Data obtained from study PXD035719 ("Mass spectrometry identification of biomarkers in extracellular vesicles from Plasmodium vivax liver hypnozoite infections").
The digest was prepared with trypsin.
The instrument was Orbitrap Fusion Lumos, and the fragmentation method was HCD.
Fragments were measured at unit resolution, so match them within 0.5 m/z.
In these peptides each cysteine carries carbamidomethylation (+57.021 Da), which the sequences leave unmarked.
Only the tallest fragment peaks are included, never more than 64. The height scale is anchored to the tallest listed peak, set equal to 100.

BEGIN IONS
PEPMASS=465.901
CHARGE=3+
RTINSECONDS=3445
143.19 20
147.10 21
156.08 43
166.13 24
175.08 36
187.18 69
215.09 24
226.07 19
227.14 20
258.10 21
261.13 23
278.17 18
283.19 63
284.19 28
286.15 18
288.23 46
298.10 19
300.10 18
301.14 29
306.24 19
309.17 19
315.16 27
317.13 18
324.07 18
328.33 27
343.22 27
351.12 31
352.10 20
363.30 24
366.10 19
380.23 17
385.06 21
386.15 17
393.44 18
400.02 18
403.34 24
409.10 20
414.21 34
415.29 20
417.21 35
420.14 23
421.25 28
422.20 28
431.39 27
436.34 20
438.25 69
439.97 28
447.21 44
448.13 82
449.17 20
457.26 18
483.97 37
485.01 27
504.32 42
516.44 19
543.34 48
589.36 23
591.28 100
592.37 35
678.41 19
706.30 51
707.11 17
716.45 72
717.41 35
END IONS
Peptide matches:
* YHLEYVSSELR 99%
PTMs: none
Formula: C63H94N16O20
Monoisotopic mass: 1394.6830 Da
Backbone bonds with an ion: 9 of 10
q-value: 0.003
Precursor neutral mass: 1394.681 Da
Residues the ladder does not order: Y1-H2
Fragment ions:
| m/z | ion |
|---|---|
| 175.08 | y1 |
| 288.23 | y2 |
| 301.14 | b2 |
| 403.34 | b6++ |
| 414.21 | b3 |
| 417.21 | y3 |
| 447.21 | b7++ |
| 504.32 | y4 |
| 543.34 | b4 |
| 591.28 | y5 |
| 592.37 | y5 isotope |
| 706.30 | b5 |
| 707.11 | b5 isotope |